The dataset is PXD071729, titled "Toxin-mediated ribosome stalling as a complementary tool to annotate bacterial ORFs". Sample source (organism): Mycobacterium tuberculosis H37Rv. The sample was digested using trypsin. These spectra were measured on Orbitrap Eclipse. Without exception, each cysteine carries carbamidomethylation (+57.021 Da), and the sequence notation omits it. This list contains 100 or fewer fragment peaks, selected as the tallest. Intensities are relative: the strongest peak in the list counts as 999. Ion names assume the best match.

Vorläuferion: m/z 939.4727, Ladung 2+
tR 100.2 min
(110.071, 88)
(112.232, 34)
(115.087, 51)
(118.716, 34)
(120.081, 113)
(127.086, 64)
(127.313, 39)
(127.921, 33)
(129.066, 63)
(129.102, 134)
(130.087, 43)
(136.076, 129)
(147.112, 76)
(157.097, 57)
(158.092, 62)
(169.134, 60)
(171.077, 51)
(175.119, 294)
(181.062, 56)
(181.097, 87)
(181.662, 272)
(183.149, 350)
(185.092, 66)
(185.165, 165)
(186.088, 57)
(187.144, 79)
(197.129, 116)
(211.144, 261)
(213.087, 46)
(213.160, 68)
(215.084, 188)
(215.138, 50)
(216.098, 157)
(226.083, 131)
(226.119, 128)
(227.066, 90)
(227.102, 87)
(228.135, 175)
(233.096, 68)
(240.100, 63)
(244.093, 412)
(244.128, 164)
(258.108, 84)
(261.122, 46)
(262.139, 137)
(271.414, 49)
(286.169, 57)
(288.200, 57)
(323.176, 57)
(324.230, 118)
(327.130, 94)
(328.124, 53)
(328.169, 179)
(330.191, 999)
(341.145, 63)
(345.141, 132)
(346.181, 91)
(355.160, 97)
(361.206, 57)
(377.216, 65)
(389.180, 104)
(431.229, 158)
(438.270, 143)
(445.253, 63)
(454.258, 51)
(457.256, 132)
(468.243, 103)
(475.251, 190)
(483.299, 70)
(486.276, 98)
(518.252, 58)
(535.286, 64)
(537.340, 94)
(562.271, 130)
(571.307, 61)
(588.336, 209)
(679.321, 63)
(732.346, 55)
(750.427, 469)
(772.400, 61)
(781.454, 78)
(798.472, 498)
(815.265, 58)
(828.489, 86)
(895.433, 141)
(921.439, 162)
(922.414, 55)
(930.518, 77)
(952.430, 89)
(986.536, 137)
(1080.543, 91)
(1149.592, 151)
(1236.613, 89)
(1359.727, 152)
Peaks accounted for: y1 at 147.112 | y2 at 262.139 | y3 at 361.206 | y4 at 475.251 | y5 at 588.336 | y7 at 798.472 | y9 at 986.536 | y10 at 1149.592 | y12 at 1359.727 | b2 at 244.093 | b3 at 345.141 | y1-18 at 129.102 | y1-17 at 130.087 | y2-18 at 244.128 | y5-17 at 571.307 | y7-17 at 781.454 | b2-18 at 226.083 | b2-17 at 227.066 | b3-18 at 327.130 | a2 at 216.098 | int PIL at 324.230 | int PIYG at 431.229 | int PILN at 438.270 | int PILNV at 537.340 | int PIYGM at 562.271 | Imm-Y at 136.076
Leading candidate: NETSSPIYGMPILNVDK (99%)
Mods: none; Chemical formula: C82H132N20O28S; Error: +3.6 ppm; Explained intensity: 34%; Organism: Mycobacterium tuberculosis; Precursor neutral mass: 1876.931 Da; Order not fixed by the main ion series: N1-E2, P6-I7, G9-M10, P11-I12